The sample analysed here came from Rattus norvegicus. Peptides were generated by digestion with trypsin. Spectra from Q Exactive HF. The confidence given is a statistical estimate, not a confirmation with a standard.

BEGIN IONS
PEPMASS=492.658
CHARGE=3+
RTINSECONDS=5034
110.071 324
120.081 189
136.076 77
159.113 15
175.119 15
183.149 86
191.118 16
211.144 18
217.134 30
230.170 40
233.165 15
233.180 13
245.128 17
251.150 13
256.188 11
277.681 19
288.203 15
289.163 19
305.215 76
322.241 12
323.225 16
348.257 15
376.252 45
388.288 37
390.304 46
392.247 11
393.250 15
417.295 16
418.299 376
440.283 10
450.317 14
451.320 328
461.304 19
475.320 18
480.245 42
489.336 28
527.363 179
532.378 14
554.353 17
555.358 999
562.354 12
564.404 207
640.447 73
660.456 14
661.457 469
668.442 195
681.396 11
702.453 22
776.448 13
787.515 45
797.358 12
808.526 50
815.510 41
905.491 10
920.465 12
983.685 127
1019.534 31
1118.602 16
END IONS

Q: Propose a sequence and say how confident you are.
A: {"[TMTpro]-LHLFPLK[TMTpro]": "confident, 99%"}

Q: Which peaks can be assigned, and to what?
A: 110.07 [immonium H] | 120.08 [immonium F] | 183.15 [int PL-CO] | 211.14 [int PL] | 217.13 [int FP-CO] | 245.13 [int FP] | 251.15 [int HL] | 305.22 [cleaved tag] | 390.30 [a1] | 418.30 [b1] | 451.32 [y1] | 461.30 [y5^2] | 527.36 [a2] | 555.36 [b2] | 564.40 [y2] | 640.45 [a3] | 661.46 [y3] | 668.44 [b3] | 787.52 [a4] | 808.53 [y4] | 815.51 [b4]